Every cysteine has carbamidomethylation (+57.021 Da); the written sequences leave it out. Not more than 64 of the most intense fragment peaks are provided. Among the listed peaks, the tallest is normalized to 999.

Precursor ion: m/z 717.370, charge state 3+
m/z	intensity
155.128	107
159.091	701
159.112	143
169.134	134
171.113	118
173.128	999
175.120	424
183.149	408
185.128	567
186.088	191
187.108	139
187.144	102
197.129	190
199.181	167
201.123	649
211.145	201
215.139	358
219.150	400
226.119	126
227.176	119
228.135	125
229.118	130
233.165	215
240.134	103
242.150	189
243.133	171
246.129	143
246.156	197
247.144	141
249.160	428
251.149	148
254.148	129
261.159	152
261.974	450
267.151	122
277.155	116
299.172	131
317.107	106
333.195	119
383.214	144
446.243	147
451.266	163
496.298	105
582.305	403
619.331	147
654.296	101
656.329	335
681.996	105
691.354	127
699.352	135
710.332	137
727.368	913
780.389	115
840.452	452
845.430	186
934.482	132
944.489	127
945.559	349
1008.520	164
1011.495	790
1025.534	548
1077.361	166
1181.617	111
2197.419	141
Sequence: SLLHMISNDIGQLACLHAR isolated at M+1 [probable]
Monoisotopic mass: 2148.0932 Da
From protein: 4'-phosphopantetheine phosphatase (PANK4, Q9NVE7)
Protein positions: 294-312
Species: Homo sapiens
Fragment annotation: 171.113 internal IG; 173.128 a2; 175.120 y1; 185.128 internal LA; 186.088 internal GQ; 199.181 internal LL-CO; 201.123 b2; 227.176 internal LL; 229.118 internal DI; 242.150 internal QL; 246.156 y2; 251.149 internal LH; 299.172 internal IGQ; 317.107 internal SND; 383.214 y3; 451.266 b4; 496.298 y4; 582.305 b5; 656.329 y5; 710.332 y6-NH3; 727.368 y6; 840.452 y7; 1011.495 b9; 1025.534 y9

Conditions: The sample originates from Homo sapiens. Recorded for this sample: material: ectopic endometriotic stromal cells; method: SILAC spike-in standard, Q Exactive LC-MS/MS. Digestion protease: trypsin. Acquired with HCD fragmentation.